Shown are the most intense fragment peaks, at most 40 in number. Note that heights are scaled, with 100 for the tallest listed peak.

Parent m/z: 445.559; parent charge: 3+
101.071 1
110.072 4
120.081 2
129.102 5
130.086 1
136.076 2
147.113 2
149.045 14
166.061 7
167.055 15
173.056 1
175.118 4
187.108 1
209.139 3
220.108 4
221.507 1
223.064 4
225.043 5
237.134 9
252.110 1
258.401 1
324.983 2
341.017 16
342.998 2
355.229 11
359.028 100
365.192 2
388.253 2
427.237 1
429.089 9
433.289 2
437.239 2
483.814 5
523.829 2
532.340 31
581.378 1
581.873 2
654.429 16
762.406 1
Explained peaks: immonium Q (101.071), immonium H (110.072), y1-H2O (129.102), y1-NH3 (130.086), y1 (147.113), b2 (252.110), b3 (365.192)
Suggested sequence: HNIICLQNDHK
Certainty: probable, 90%
Other candidates: none close
Calculated mass: 1333.6561 Da
Matched intensity: 5%
From protein: 26S proteasome non-ATPase regulatory subunit 9 (PSMD9, O00233)
Neutral mass: 1333.655 Da
Residues whose order the peaks leave open: H1-N2, I4-H10

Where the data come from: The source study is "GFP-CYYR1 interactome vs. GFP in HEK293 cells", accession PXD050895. Species sampled: Homo sapiens. Recorded for this sample: strain: HEK293; material: cell lysate; extract: GFP-Trap affinity pull-down. Protein digestion was performed with trypsin. The mass spectrometer used was Q Exactive HF-X, with HCD as the fragmentation method.